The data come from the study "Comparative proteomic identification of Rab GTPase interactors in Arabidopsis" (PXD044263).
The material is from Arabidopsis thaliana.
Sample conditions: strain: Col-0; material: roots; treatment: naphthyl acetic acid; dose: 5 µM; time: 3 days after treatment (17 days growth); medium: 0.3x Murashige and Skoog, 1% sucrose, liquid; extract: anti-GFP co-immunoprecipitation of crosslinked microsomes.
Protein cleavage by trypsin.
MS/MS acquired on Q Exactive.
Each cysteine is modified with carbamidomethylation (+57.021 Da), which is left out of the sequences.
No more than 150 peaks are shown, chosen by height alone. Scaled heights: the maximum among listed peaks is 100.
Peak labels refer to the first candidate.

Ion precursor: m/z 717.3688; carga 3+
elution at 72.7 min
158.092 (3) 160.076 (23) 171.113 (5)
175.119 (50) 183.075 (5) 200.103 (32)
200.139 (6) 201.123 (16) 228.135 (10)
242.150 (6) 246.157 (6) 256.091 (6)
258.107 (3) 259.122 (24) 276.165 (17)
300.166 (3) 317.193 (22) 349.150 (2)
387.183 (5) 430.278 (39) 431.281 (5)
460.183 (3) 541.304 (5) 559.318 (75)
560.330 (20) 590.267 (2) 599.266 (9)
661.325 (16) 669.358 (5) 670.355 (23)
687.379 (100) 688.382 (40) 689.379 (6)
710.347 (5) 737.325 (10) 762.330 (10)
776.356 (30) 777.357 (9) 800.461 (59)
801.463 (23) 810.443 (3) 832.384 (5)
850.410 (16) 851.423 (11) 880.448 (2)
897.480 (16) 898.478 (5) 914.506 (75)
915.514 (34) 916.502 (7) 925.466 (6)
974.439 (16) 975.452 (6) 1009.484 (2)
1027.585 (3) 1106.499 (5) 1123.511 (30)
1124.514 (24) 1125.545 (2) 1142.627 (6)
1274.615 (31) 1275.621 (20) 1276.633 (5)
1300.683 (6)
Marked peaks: 158.092 = y1-NH3 | 171.113 = internal-LG | 175.119 = y1 | 200.139 = internal-IN-CO | 228.135 = internal-IN | 242.150 = internal-LQ | 246.157 = y2 | 258.107 = internal-QE | 300.166 = y3-NH3 | 317.193 = y3 | 349.150 = internal-NSF | 430.278 = y4 | 431.281 = y4 M+1 | 541.304 = y5-H2O | 559.318 = y5 | 590.267 = b5 | 669.358 = y6-H2O | 670.355 = y6-NH3 | 687.379 = y6 | 688.382 = y6 M+1 | 737.325 = b6 | 800.461 = y7 | 801.463 = y7 M+1 | 850.410 = b7 | 897.480 = y8-NH3 | 898.478 = y8-NH3 M+1 | 914.506 = y8 | 915.514 = y8 M+1 | 1027.585 = y9 | 1106.499 = b10-NH3 | 1123.511 = b10 | 1124.514 = b10 M+1 | 1142.627 = y10 | 1300.683 = y12
Peptide candidates:
1. MKENSFLGTDINLQELAAR | 99%
Modified residues: none; Molecular formula: C92H152N26O31S; Theoretical neutral mass: 2149.0838 Da; Precursor mass error: +0.4 ppm; Bond coverage: 13 of 18; Precursor neutral mass: 2149.085 Da; Order not fixed by the main ion series: M1-S5, G8-T9